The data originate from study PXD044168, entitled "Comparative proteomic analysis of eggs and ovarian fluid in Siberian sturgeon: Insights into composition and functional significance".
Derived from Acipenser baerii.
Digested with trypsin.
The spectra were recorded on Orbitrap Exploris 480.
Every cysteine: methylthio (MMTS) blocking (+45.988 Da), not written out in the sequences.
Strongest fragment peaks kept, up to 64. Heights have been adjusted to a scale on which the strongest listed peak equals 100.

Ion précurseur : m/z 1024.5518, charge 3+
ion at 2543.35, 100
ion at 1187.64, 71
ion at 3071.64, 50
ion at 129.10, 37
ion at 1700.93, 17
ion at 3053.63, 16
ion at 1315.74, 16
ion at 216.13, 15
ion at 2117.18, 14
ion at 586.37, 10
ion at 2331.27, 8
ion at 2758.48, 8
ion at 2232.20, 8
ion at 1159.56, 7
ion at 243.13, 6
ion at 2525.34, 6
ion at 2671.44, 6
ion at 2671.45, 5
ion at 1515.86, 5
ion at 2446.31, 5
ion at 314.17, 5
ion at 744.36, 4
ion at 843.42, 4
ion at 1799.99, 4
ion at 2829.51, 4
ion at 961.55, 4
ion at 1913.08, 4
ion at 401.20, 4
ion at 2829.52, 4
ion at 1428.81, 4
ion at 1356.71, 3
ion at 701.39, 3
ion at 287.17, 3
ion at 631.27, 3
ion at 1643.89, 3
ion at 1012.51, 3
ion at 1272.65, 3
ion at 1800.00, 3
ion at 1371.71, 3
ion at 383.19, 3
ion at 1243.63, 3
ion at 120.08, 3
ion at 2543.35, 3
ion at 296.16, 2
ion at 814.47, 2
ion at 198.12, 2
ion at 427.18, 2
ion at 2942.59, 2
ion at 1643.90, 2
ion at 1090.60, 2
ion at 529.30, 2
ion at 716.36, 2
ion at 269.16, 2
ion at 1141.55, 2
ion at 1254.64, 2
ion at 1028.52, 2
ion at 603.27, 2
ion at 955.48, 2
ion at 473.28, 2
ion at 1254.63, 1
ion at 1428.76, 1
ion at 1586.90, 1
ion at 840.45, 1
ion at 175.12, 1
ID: ELASKPDVDGFLVGGASLKPEFIDIINAR
Confidence: almost certain, 99%
Mods: none; Formula: C139H223N35O43; Calculated monoisotopic mass: 3070.6339 Da; Error: -0.1 ppm; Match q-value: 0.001; Source protein: Triosephosphate isomerase (tpi1, A0AAD8D699); Position in protein: 220-248; Observed mass: 3070.634 Da; Order taken from the database: G10-F11, S17-L18, P20-E21, I26-A28
Peaks accounted for:
mz,ion
120.08,Imm-F
175.12,y1
198.12,internal-SK-18
216.13,internal-SK
243.13,b2
269.16,internal-ASK-18
287.17,internal-ASK
296.16,b3-18
314.17,b3
383.19,b4-18
401.20,b4
427.18,internal-PDVD
473.28,y4
529.30,b5
586.37,y5
631.27,internal-PDVDGF
701.39,y6
814.47,y7
840.45,b8
955.48,b9
961.55,y8
1141.55,b11-18
1159.56,b11
1187.64,y10
1243.63,b24^2
1254.63,b12-18
1272.65,b12
1315.74,y11
1371.71,b13
1515.86,y13
1586.90,y14
1643.90,y15
1700.93,y16
1800.00,y17
1913.08,y18
2117.18,y20
2232.20,y21
2331.27,y22
2446.31,y23
2525.34,y24-18
2543.35,y24
2671.45,y25
2758.48,y26
2829.51,y27
2942.59,y28
3071.64,parent